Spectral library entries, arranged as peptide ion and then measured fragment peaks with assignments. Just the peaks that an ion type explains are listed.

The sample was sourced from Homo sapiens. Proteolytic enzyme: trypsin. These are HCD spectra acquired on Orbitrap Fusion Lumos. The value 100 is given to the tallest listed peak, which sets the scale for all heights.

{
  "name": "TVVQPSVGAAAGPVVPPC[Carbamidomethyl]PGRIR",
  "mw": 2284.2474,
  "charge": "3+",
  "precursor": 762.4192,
  "mass_to_charge": [173.127,175.118,201.122,228.133,300.191,652.874,688.374,723.908,759.426,787.938,837.461,880.982,929.507,935.493,952.502,985.022,993.526,1043.067],
  "int": [37.72,11.61,35.50,13.78,8.17,5.77,5.23,6.45,5.33,20.10,5.46,9.03,100.00,7.60,8.48,9.31,11.81,10.64],
  "label": ["a2","y1","b2","internal-VQ","b3","y12 2+","y13 2+","y14 2+","y15 2+","y16 2+","y17 2+","y18 2+","y19 2+","y8-NH3","y8","y20-NH3 2+","y20 2+","y21 2+"]
}
Estimated confidence: very strong, 99%